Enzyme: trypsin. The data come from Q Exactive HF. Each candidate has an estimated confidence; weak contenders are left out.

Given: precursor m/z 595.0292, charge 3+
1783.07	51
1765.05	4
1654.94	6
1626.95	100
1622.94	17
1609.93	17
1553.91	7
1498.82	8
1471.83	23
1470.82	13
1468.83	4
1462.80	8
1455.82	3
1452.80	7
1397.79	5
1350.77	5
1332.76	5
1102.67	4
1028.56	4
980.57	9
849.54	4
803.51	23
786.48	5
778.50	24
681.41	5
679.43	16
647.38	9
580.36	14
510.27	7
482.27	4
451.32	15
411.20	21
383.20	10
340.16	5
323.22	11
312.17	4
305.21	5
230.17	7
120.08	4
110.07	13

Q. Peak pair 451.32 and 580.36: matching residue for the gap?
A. Difference 129.04, in line with glutamate (E) (residue mass 129.04).

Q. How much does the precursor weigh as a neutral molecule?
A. 1782.066 Da, where the mass equals 3 times (m/z − 1.00728).

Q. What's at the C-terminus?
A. Lysine, symbol K.

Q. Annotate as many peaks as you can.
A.
- 1783.07: prec
- 803.51: b4
- 451.32: y1
- 580.36: y2
- 980.57: y5
- 305.21: intact tag
- 786.48: b4-NH3
- 1332.76: b8
- 681.41: y3
- 1102.67: b6
- 482.27: y5-NH3++

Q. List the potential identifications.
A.
1. RK[TMTpro]VDWLTEK[TMTpro] (almost certain, 99%)